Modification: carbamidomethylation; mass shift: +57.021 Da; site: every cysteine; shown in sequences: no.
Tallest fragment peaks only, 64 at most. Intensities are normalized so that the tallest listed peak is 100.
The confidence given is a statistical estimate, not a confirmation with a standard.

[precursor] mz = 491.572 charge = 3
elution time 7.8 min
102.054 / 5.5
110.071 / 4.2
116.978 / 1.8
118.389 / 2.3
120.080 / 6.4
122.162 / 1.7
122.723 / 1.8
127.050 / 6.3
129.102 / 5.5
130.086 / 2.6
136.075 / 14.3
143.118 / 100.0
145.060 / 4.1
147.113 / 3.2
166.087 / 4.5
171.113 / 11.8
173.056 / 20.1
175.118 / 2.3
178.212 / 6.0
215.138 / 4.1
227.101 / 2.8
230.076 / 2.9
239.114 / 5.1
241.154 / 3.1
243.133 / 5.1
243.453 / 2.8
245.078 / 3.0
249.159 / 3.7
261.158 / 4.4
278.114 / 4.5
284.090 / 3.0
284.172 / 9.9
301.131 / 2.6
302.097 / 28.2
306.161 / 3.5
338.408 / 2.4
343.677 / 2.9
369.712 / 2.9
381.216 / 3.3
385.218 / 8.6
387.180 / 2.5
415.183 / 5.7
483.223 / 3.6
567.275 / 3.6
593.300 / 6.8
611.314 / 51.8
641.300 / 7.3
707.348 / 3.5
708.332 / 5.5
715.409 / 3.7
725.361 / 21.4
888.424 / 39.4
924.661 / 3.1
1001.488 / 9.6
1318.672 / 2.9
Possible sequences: {"GIGDELYNPETHK": 0.99}
Mods: none | Chemical formula: C64H97N17O23 | Calculated monoisotopic mass: 1471.6943 Da | Backbone bonds with an ion: 9 of 12 | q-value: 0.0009
Fragment assignments: imm E (102.054), imm H (110.071), y1-H2O (129.102), y1-NH3 (130.086), imm Y (136.075), a2 (143.118), int(GD-CO) (145.060), y1 (147.113), b2 (171.113), int(GD) (173.056), int(EL-CO) (215.138), int(PE) (227.101), int(TH) (239.114), int(EL) (243.133), int(DE) (245.078), int(YN) (278.114), y2 (284.172), int(GDE) (302.097), y5++ (306.161), y3 (385.218), int(IGDE) (415.183), b6-H2O (567.275), y5-H2O (593.300), y5 (611.314), y6-H2O (707.348), y12++ (708.332), y6 (725.361), y7 (888.424), y8 (1001.488)

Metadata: The peptides result from digestion with trypsin. Mass spectrometer: Orbitrap Fusion Lumos.